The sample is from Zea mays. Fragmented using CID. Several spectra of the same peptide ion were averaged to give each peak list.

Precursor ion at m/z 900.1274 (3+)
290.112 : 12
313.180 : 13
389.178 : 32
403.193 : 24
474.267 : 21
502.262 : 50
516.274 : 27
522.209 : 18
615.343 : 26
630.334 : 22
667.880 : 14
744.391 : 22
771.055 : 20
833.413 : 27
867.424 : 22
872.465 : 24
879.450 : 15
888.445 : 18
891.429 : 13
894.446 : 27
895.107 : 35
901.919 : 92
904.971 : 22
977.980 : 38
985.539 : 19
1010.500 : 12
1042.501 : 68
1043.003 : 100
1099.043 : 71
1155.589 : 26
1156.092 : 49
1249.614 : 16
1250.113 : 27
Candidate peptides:
1. VTGMLLEM(+15.99)DQTEVLHLLESPDALK (0.90)
Calculated mass: 2697.3605 Da
Backbone bonds with an ion: 10 of 23
Residues the ladder does not order: V1-T2, G3-M4, D9-E12, V13-H15, L17-E18, S19-K24
Peak identities:
m/z 290.112: int TGM
m/z 389.178: b4+
m/z 403.193: int TGML
m/z 474.267: a5+
m/z 502.262: b5+
m/z 615.343: b6+
m/z 630.334: y6+
m/z 667.880: y12++
m/z 744.391: b7+
m/z 833.413: y22+++
m/z 872.465: y8+
m/z 891.429: b8+
m/z 894.446: parent-NH3+++
m/z 977.980: y17++
m/z 985.539: y9+
m/z 1010.500: y18-CH4SO++
m/z 1042.501: y18++
m/z 1043.003: y18++ isotope
m/z 1099.043: y19++
m/z 1155.589: y20++
m/z 1156.092: y20++ isotope
m/z 1249.614: y22++
m/z 1250.113: y22++ isotope